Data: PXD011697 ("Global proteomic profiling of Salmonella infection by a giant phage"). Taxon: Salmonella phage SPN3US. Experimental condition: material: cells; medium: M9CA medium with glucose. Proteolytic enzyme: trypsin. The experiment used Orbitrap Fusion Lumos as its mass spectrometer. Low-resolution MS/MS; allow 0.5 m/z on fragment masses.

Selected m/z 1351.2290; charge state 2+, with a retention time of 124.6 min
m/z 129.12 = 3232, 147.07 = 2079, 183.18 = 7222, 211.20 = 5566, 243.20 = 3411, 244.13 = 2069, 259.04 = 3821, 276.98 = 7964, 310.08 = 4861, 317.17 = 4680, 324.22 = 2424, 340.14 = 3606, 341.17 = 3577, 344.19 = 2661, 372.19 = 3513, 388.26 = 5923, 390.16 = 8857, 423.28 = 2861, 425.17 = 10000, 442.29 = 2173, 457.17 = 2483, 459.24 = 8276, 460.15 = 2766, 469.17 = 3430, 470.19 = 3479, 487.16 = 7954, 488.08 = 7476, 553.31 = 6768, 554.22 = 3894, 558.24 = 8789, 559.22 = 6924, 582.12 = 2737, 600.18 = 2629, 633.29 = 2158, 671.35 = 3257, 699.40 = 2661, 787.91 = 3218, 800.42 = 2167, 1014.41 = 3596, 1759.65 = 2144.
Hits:
- EM[Oxidation]LPIVDKPMIQYIVDEIVAAGIK (secure, 99%)
Precursor mass error: -1.8 ppm
Backbone bonds with an ion: 14 of 23
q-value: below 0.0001
Observed mass: 2700.443 Da
Explained peaks: 147.07 [y1] | 317.17 [y3] | 388.26 [y4] | 459.24 [y5] | 558.24 [y6] | 671.35 [y7] | 800.42 [y8] | 1014.41 [y10] | 276.98 [b2] | 390.16 [b3] | 487.16 [b4] | 600.18 [b5] | 699.40 [b6] | 787.91 [b13^2] | 129.12 [y1-H2O] | 442.29 [y5-NH3] | 259.04 [b2-H2O] | 372.19 [b3-H2O] | 469.17 [b4-H2O] | 582.12 [b5-H2O] | 460.15 [y5 iso1]